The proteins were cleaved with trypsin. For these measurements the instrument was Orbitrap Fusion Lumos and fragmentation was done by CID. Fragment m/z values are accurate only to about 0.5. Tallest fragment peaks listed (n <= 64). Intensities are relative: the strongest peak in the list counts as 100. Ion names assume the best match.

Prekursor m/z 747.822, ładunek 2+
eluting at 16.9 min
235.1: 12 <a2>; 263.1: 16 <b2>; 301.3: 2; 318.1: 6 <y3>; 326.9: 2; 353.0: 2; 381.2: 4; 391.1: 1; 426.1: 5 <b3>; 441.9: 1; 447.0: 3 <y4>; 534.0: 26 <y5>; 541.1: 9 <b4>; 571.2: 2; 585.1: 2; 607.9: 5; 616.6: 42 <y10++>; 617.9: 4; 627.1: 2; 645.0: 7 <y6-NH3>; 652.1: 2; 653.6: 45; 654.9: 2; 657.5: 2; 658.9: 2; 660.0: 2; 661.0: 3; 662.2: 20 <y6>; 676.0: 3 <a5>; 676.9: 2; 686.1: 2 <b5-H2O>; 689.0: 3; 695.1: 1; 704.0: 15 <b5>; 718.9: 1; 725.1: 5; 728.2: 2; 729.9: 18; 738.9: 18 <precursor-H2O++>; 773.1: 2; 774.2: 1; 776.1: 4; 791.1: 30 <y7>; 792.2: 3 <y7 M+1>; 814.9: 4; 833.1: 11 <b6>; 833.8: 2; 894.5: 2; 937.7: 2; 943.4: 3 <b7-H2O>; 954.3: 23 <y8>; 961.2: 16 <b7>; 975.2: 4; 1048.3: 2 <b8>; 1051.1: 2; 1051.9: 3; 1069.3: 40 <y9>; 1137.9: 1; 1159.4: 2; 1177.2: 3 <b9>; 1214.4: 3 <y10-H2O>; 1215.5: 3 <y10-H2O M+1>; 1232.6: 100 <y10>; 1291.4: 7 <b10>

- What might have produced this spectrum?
  YVYDYEQSENGK, probability 0.99

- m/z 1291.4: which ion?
  That's b10 at m/z 1291.4, in other words the first 10 residues (YVYDYEQSEN), charge 1+.

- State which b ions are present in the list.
  b2, b3, b4, b5, b6, b7, b8, b9 and b10.

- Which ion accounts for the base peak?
  m/z 1232.6 is labelled y10, which refers to the last 10 residues (YDYEQSENGK), charge 1+.

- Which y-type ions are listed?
  y3, y4, y5, y6, y7, y8, y9 and y10.